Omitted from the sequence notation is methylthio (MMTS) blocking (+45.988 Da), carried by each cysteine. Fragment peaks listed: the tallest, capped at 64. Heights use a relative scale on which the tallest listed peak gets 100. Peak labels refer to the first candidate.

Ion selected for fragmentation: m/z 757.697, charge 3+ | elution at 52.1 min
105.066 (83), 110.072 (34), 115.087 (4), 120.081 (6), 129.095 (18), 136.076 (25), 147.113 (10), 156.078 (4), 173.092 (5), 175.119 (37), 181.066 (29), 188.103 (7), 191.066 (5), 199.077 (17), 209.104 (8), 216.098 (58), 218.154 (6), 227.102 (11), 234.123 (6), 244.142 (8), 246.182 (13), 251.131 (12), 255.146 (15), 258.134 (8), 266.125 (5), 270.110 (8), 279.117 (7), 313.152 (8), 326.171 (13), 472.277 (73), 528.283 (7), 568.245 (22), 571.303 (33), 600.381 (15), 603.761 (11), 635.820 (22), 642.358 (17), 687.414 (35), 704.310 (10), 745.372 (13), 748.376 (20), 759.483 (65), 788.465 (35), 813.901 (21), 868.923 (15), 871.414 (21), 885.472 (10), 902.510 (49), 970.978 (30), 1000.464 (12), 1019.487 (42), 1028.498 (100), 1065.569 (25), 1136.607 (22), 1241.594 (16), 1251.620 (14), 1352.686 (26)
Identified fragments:
1028.498: y18^2+
216.098: b2
902.510: y8
1019.487: y18-H2O^2+
175.119: y1
788.465: y7
687.414: y6
110.072: imm(H)
970.978: y17^2+
1352.686: y12
136.076: imm(Y)
1065.569: y9
568.245: b10^2+
1136.607: y10
813.901: y14^2+
868.923: y15-H2O^2+
600.381: y5
1251.620: y11
745.372: y13^2+
603.761: b11^2+
885.472: y8-NH3
188.103: a2
266.125: QH internal
Interpretation: SQN(deam)SVQHHTDAYNTSNLVVR, secure, 98%
Modifications: deamidation on N3
Monoisotopic mass: 2270.0676 Da
Share of listed intensity explained: 52%
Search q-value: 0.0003

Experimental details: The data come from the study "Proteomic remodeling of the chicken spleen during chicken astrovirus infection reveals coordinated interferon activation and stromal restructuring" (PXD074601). Sample origin: Gallus gallus. Recorded for this sample: strain: specific-pathogen-free White Leghorn; material: spleen; time: 4 days post-infection. Digested with trypsin. Which instrument? Q Exactive.